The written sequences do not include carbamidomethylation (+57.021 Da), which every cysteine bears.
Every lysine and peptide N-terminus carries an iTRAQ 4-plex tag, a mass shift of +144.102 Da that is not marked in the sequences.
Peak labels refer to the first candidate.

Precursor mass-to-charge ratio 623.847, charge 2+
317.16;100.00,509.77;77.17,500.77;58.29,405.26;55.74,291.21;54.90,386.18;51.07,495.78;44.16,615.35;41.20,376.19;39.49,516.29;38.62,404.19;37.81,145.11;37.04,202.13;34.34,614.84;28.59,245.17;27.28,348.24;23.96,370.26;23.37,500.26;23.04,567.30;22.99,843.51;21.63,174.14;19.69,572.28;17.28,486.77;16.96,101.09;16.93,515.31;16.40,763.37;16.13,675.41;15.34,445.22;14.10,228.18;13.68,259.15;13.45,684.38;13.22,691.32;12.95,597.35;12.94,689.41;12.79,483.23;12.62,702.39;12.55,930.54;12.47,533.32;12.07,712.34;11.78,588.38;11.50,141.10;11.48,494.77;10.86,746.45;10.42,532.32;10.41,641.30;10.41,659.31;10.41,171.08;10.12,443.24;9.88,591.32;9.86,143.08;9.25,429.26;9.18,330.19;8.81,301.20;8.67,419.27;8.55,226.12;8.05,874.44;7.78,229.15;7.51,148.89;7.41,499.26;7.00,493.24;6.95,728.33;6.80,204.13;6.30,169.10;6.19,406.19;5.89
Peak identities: 229.15 = y2, 588.38 = y4, 675.41 = y5, 746.45 = y6, 843.51 = y7, 930.54 = y8, 202.13 = b1, 317.16 = b2, 404.19 = b3, 572.28 = b5, 659.31 = b6, 509.77 = b8^2, 386.18 = b3-H2O, 483.23 = b4-H2O, 641.30 = b6-H2O, 728.33 = b7-H2O, 500.77 = b8-H2O^2, 174.14 = a1, 376.19 = a3, 614.84 = prec-H2O^2, 141.10 = int. PA-CO, 169.10 = int. PA, 370.26 = int. KP, 615.35 = int. PASSK, 145.11 = whole tag
Leading candidate: GDSPASSKPI (prob. 99%)
Share of listed intensity explained: 53%; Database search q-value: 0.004; Species: Homo sapiens; Termini: one end was not made by the enzyme

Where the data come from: Origin (species): Homo sapiens. Conditions of this sample: material: brain vessel tissue; groups in itraq mix: control and three intracranial aneurysm subgroups (pooled). Enzyme used for proteolysis: trypsin. MS/MS on LTQ Orbitrap, fragmentation by HCD.